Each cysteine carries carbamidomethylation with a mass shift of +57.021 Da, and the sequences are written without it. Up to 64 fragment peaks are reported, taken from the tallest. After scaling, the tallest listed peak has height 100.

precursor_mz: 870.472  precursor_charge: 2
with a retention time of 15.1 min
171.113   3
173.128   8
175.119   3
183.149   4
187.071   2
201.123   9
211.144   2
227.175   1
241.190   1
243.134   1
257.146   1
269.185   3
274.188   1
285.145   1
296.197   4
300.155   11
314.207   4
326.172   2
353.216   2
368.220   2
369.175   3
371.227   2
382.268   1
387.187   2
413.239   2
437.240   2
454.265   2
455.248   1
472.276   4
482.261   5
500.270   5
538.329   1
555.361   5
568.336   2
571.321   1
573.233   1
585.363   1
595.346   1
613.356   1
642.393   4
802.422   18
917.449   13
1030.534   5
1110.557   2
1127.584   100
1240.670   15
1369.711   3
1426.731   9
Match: SLLGELPIDCSPALVR 50% or SLLGELPLDCSPALVR 50%
The sequence fits with Ile and with Leu.
Fragment assignments, taking the likeliest candidate:
- internal LG, 171.113
- a2, 173.128
- y1, 175.119
- internal LP-CO, 183.149
- internal GE, 187.071
- b2, 201.123
- internal LP, 211.144
- internal LL, 227.175
- internal EL, 243.134
- y2, 274.188
- b3-H2O, 296.197
- internal LGE, 300.155
- b3, 314.207
- internal PID, 326.172
- b4-H2O, 353.216
- b4, 371.227
- internal LLGE, 413.239
- a5, 472.276
- b5-H2O, 482.261
- b5, 500.270
- y5-NH3, 538.329
- y5, 555.361
- internal PIDCS, 573.233
- a6, 585.363
- b6-H2O, 595.346
- b6, 613.356
- y6, 642.393
- y7, 802.422
- y8, 917.449
- y9, 1030.534
- y10-NH3, 1110.557
- y10, 1127.584
- y11, 1240.670
- y12, 1369.711
- y13, 1426.731

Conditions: The enzyme used for digestion was trypsin. For these measurements the instrument was Orbitrap Fusion Lumos.